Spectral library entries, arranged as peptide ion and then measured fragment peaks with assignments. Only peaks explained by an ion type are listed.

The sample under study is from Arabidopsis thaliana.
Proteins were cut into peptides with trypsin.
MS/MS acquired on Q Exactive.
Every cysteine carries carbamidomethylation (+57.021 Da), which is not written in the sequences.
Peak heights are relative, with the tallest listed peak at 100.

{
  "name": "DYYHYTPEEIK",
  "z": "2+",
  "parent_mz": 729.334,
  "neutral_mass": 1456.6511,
  "MZ": [129.102, 110.071, 147.112, 136.075, 260.196, 251.102, 843.325, 879.438, 279.096, 130.086, 1016.491, 716.379, 615.331, 356.145, 1198.457, 551.221, 742.279, 579.217, 1179.572, 508.755, 102.055],
  "intensity": [100, 96, 85, 74, 54, 50, 50, 47, 45, 42, 36, 34, 30, 27, 23, 21, 21, 21, 20, 16, 14],
  "assignment": ["y1-H2O+", "imm(H)", "y1+", "imm(Y)", "y2+", "a2+", "b6+", "y7+", "b2+", "y1-NH3+", "y8+", "y6+", "y5+", "internal-PEE", "b9+", "a4+", "b5+", "b4+", "y9+", "y8++", "imm(E)"]
}
Confidence: confident, 99%

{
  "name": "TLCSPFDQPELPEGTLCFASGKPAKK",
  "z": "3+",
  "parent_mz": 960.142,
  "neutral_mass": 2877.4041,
  "MZ": [1590.829, 215.138, 443.296, 965.505, 1209.113, 488.213, 795.917, 375.168, 227.102, 360.154, 1093.578, 1930.019, 248.069, 715.442, 1021.025, 1252.634, 340.186, 220.074, 933.547, 786.483, 1364.733, 949.404, 1703.925, 462.200, 628.413, 714.305, 447.187, 297.191, 852.456, 217.133, 1206.674, 1087.044, 245.128, 1029.545, 1020.539, 1288.593, 275.207, 1332.656, 199.107, 931.399, 385.170, 1175.509],
  "intensity": [100, 66, 63, 54, 51, 50, 43, 38, 32, 32, 30, 29, 28, 24, 22, 21, 20, 19, 19, 18, 17, 13, 12, 12, 12, 12, 11, 11, 11, 10, 10, 10, 9, 8, 8, 8, 8, 7, 7, 7, 7, 7],
  "assignment": ["y15+", "b2+", "y4+", "y18++", "y22++", "internal-PFDQ", "y15++", "b3+", "internal-PE", "internal-PFD", "y10+", "y18+", "internal-CS", "y7+", "y19-NH3++", "y23++", "internal-PEL", "internal-CS-CO", "y9+", "y8+", "y13+", "b8+", "y16+", "b4+", "y6+", "internal-PFDQPE", "internal-SPFD", "internal-KPA", "y16++", "internal-PF-CO", "y11+", "y20++", "internal-PF", "y19++", "y19-H2O++", "b11+", "y2+", "y24++", "internal-PE-CO", "b8-H2O+", "internal-PEGT", "b10+"]
}
Confidence: confident, 99%

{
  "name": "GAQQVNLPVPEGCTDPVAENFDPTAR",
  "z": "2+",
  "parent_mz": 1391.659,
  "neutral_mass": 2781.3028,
  "MZ": [444.255, 1875.817, 2071.945, 1216.592, 711.376, 694.351, 257.123, 484.249, 907.496, 581.265, 385.181, 820.392, 1020.472, 1649.722, 467.222, 2299.057, 598.291, 356.191, 693.368, 559.281, 890.473, 949.434, 938.404, 456.254, 455.263, 342.177, 2185.032, 683.382, 228.133, 1974.876, 325.185, 1331.618, 1093.015, 879.501],
  "intensity": [100, 78, 76, 65, 51, 31, 25, 24, 21, 19, 15, 14, 12, 12, 12, 11, 10, 10, 10, 9, 9, 8, 8, 7, 6, 6, 5, 5, 5, 5, 5, 4, 4, 4],
  "assignment": ["y4+", "y17+", "y19+", "y11+", "b7+", "b7-NH3+", "b3+", "b5+", "b9+", "b6-NH3+", "b4+", "y7+", "y9+", "y15+", "b5-NH3+", "y21+", "b6+", "internal-QQV", "b7-H2O+", "y5+", "b9-NH3+", "y8+", "y17++", "a5+", "internal-QVNL", "internal-QVN", "y20+", "a7+", "internal-QV", "y18+", "internal-NLP", "y12+", "y20++", "a9+"]
}
Confidence: confident, 99%